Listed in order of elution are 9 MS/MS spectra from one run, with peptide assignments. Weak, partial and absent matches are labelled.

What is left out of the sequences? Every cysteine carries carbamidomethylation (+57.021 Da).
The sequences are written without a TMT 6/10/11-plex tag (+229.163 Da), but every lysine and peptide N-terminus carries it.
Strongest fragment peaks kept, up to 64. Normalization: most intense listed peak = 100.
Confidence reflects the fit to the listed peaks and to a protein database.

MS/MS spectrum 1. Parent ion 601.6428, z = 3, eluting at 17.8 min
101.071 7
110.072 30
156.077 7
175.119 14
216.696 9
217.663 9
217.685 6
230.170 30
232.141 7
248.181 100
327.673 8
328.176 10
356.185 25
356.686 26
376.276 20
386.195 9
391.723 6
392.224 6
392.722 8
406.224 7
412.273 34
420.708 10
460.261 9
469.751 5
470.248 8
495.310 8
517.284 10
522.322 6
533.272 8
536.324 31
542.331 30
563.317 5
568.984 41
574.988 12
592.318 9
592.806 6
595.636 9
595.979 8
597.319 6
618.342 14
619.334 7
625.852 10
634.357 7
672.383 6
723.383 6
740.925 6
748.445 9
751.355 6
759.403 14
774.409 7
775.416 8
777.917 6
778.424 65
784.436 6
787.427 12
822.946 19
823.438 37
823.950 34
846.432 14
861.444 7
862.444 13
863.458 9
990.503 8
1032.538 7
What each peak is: 110.072: imm(H); 175.119: y1; 230.170: cleaved tag; 386.195: b5^2; 420.708: b6-H2O^2; 470.248: b7-H2O^2; 533.272: b3; 595.636: precursor-H2O^3; 759.403: y7; 846.432: y8; 1032.538: y10
ID: N(+0.98)STHTSVSPAIESSR (35%)

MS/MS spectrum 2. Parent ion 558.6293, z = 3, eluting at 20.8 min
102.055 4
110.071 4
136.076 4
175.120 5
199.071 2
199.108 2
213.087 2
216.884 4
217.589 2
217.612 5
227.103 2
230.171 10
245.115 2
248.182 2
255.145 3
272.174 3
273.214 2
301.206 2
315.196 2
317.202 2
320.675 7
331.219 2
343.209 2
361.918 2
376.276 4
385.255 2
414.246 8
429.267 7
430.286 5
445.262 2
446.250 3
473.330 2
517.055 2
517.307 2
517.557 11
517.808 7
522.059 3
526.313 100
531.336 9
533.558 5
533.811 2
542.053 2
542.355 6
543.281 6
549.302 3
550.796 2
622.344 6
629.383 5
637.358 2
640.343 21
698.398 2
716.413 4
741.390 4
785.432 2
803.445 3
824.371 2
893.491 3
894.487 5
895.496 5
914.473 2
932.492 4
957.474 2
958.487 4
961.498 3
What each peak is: 102.055: imm(E); 175.120: y1; 230.171: cleaved tag; 255.145: y2-NH3; 272.174: y2; 273.214: a1; 301.206: b1; 320.675: y6^2; 343.209: y3; 414.246: y4; 429.267: b2; 542.355: b3; 543.281: y5; 629.383: b4; 640.343: y6; 698.398: b5-H2O; 716.413: b5; 741.390: y7; 785.432: b6-H2O; 803.445: b6; 914.473: b7-H2O; 932.492: b7; 957.474: y9
ID: AQLSSSETPEAAPR at M+1 (99%)

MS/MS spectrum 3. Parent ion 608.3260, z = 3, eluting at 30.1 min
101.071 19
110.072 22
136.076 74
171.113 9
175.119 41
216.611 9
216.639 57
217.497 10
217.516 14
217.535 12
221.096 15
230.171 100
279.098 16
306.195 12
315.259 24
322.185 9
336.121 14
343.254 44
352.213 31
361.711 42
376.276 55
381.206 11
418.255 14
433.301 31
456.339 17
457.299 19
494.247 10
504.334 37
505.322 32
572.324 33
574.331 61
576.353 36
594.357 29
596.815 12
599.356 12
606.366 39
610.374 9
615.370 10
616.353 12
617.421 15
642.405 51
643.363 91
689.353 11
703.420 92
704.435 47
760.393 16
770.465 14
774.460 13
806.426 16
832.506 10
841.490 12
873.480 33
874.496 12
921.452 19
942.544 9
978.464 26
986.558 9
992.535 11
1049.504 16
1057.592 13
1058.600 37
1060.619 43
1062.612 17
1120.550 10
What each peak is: 136.076: imm(Y); 230.171: cleaved tag; 336.121: int. YN(+0.98)G; 352.213: y4^2; 376.276: y1; 505.322: y2; 572.324: b3; 606.366: y3; 615.370: a4; 643.363: b4; 703.420: y4; 774.460: y5; 806.426: b5; 921.452: b6; 978.464: b7; 1049.504: b8; 1120.550: b9
ID: DINAYN(+0.98)GAAPTEK (98%)

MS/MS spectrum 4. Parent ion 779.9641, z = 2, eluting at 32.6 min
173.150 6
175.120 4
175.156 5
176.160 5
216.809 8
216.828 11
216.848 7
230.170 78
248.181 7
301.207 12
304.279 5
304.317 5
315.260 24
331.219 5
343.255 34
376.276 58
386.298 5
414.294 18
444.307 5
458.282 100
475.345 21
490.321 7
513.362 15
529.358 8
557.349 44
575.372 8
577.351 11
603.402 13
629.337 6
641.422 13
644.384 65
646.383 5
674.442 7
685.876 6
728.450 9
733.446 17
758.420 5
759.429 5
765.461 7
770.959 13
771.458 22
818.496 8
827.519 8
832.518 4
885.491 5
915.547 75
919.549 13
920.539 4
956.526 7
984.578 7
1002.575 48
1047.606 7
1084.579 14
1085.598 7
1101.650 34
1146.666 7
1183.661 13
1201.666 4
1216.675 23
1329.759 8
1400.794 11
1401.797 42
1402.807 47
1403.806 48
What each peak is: 230.170: cleaved tag; 315.260: a1; 343.255: b1; 376.276: y1; 458.282: b2; 475.345: y2; 529.358: a3; 557.349: b3; 603.402: y3; 644.384: b4; 674.442: y4; 770.959: precursor-H2O^2; 771.458: precursor-NH3^2; 818.496: y6; 885.491: b7; 915.547: y7; 956.526: b8; 984.578: y8-H2O; 1002.575: y8; 1084.579: b9; 1101.650: y9; 1183.661: b10; 1216.675: y10
ID: IDVSPGSAQVK (99%)

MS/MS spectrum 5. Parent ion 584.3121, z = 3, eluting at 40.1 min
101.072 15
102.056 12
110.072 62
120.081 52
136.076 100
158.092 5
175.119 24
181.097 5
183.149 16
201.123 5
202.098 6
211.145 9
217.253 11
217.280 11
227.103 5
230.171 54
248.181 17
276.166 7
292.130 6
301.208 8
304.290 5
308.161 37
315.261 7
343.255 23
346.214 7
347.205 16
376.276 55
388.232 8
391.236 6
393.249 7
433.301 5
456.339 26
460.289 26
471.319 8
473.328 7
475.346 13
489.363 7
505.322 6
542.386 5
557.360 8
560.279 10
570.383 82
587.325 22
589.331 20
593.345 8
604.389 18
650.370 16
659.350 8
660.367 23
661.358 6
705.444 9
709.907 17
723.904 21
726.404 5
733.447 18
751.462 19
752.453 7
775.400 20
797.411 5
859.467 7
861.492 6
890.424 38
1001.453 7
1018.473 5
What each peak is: 101.072: imm(Q); 102.056: imm(E); 136.076: imm(Y); 158.092: y1-NH3; 175.119: y1; 230.171: cleaved tag; 276.166: y2; 292.130: int. YQ; 315.261: a1; 343.255: b1; 347.205: y3; 456.339: b2; 460.289: y4; 542.386: a3; 570.383: b3; 589.331: y5; 660.367: y6; 733.447: b4; 775.400: y7; 890.424: y8; 1001.453: y9-NH3; 1018.473: y9
ID: LINYQDDAELATR (99%)

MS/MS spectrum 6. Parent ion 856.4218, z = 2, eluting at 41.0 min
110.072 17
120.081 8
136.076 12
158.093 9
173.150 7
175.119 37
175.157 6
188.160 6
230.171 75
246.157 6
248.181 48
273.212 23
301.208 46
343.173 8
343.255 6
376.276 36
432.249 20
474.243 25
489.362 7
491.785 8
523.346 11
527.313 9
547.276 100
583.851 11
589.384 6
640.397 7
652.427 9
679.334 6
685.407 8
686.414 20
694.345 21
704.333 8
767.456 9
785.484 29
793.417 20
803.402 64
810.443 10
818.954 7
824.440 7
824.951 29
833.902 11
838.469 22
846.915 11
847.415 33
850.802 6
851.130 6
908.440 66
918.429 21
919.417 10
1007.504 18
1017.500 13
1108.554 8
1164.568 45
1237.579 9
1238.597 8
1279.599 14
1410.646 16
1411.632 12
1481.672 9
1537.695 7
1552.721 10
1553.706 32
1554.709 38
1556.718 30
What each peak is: 120.081: imm(F); 158.093: y1-NH3; 175.119: y1; 230.171: cleaved tag; 246.157: y2; 273.212: a1; 301.208: b1; 343.173: y3-NH3; 432.249: b2; 474.243: y4; 547.276: b3; 694.345: b4; 704.333: y6; 793.417: b5; 803.402: y7; 846.915: precursor-H2O^2; 847.415: precursor-NH3^2; 908.440: b6; 918.429: y8; 1007.504: b7; 1017.500: y9; 1108.554: b8; 1164.568: y10; 1279.599: y11; 1410.646: y12
ID: AMDFVDVTENNAR at M+1 (99%)

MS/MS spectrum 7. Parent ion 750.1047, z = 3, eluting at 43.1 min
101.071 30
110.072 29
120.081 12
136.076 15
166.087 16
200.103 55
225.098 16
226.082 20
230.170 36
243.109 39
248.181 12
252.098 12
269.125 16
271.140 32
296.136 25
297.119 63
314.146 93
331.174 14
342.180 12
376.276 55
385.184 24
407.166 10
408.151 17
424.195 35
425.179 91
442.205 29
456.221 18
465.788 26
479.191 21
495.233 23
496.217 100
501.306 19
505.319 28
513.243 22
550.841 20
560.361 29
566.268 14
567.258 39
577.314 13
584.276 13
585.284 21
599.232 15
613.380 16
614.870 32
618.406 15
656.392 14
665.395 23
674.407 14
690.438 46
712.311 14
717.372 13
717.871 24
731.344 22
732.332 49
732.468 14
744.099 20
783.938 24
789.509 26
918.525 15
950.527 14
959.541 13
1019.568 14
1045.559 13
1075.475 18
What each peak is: 101.071: imm(Q); 230.170: cleaved tag; 376.276: y1; 465.788: b4^2; 501.306: b5^2; 505.319: y2; 550.841: b6^2; 614.870: b7^2; 618.406: y3; 656.392: b8-H2O^2; 665.395: b8^2; 744.099: precursor-NH3^3; 918.525: y5; 1019.568: y6
ID: KDIDAVQTWNLEK at M+1 (99%)

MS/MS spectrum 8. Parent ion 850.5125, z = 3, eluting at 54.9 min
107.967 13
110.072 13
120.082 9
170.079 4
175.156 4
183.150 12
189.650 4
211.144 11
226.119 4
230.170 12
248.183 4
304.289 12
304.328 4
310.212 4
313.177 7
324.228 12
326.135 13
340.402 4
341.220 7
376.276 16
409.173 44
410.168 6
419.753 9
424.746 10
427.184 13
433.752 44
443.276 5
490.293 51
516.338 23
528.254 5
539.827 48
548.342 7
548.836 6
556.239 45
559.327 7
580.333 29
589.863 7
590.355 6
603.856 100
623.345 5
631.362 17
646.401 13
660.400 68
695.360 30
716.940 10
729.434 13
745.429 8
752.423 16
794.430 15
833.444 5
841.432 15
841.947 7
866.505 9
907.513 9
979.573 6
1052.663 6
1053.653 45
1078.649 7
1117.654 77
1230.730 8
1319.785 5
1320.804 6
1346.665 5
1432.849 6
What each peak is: 110.072: imm(H); 183.150: int. IP-CO; 211.144: int. IP; 230.170: cleaved tag; 324.228: int. LIP; 341.220: int. LVQ; 376.276: y1; 424.746: b6-H2O^2; 433.752: b6^2; 490.293: b7^2; 516.338: y3-CH4SO; 539.827: b8^2; 559.327: y8^2; 580.333: y3; 603.856: b9^2; 631.362: y4-CH4SO; 660.400: b10^2; 695.360: y4; 716.940: b11^2; 729.434: b5; 794.430: y5; 907.513: y6; 979.573: b7; 1053.653: y8-CH4SO; 1078.649: b8; 1117.654: y8; 1230.730: y9; 1319.785: b10
ID: EVLASHLVQLIPILVN(+0.98)GM(+15.99)K (99%)

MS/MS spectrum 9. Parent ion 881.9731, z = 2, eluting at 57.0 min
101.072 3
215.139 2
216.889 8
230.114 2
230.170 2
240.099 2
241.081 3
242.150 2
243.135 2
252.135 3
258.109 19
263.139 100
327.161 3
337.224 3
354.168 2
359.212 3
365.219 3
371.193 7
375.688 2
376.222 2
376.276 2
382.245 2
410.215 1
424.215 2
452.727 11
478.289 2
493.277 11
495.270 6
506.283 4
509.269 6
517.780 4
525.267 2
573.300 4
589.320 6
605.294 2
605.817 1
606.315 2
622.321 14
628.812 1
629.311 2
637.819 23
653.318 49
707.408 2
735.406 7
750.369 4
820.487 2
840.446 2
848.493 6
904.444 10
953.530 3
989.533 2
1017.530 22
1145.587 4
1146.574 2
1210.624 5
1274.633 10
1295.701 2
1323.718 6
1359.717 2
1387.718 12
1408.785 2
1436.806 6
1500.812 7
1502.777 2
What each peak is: 101.072: imm(Q); 215.139: int. EL-CO; 230.114: int. QE-CO; 230.170: cleaved tag; 240.099: int. QE-H2O; 242.150: int. LQ; 243.135: int. EL; 252.135: int. PPG; 258.109: int. QE; 263.139: y2; 359.212: b1; 365.219: int. PPGL; 371.193: int. LQE; 376.222: y3; 478.289: a2; 493.277: int. PPGLQ; 506.283: b2; 525.267: int. PGLQE; 589.320: b3-CH4SO; 622.321: int. PPGLQE; 653.318: b3; 750.369: b4; 840.446: b6-CH4SO; 904.444: b6; 953.530: b7-CH4SO; 989.533: a7; 1017.530: b7; 1145.587: b8; 1210.624: b9-CH4SO; 1274.633: b9; 1323.718: b10-CH4SO; 1359.717: a10; 1387.718: b10; 1436.806: b11-CH4SO; 1500.812: b11
ID: EFM(+15.99)PPGLQELIPF (99%)

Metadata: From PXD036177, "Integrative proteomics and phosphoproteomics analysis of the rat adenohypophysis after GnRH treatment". The analysed material came from Rattus norvegicus. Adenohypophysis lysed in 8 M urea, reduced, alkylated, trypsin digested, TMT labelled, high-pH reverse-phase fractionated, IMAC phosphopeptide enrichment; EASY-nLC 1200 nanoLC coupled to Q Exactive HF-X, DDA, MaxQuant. Experimental condition: material: adenohypophysis; multiplexed conditions: negative control and GnRH (gonadorelin) treated. Protease used: trypsin. Ions fragmented via HCD.